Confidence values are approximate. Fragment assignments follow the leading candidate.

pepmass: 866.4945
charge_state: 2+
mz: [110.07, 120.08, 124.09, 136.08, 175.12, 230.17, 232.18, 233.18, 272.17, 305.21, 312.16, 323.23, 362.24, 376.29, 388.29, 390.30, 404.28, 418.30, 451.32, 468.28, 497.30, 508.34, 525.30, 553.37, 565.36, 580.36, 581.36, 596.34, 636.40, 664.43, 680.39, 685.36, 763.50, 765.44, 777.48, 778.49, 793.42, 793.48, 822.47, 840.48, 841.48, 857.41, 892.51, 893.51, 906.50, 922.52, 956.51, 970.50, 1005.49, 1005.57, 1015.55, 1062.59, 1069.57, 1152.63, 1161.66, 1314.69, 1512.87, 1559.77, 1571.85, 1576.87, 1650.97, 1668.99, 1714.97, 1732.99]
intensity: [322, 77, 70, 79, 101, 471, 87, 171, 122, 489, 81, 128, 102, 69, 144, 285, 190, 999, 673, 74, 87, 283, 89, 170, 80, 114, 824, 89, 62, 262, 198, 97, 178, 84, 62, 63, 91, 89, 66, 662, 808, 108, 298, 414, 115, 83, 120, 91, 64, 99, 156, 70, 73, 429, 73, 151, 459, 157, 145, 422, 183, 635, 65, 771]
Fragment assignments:
y1 +K(+304.21): 451.32
y2 +E: 580.36
y4 +PY: 840.48
y8: 1314.69
b1 +(+304.21)-L: 418.30
b2 +Y: 581.36
b4 +PV: 777.48
b5 +D: 892.51
b7 +PY: 1152.63
y4-18: 822.47
a1: 390.30
a2: 553.37
internal PVD: 312.16
imm. Y: 136.08
tag ion: 305.21
b4 isotope: 778.49
Sequence: (+304.21)-LYPVDPYEK(+304.21), confident, 99%
Mods: a TMTpro tag on the N-terminus and a TMTpro tag on K9; Formula: C70[13C]14H128N12[15N]4O22; Calculated mass: 1730.9740 Da; Precursor mass error: +0.2 ppm; Share of listed intensity explained: 38%; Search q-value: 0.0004; Neutral mass: 1730.974 Da; Residues the ladder does not order: P3-V4, P6-Y7

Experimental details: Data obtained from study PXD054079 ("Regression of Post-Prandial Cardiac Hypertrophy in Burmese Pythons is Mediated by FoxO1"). Sample from Python bivittatus. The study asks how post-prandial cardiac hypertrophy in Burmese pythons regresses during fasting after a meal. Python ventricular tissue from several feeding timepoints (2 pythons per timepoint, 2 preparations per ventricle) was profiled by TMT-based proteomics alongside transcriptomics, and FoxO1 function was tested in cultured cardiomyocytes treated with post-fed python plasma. The sample: material: heart ventricle tissue; mixed: pooled feeding timepoints (TMT multiplex). Peptides were produced with trypsin as the protease. The instrument in this experiment was Q Exactive HF-X. Fragments with a clear isotope pattern were recalculated as singly charged ions.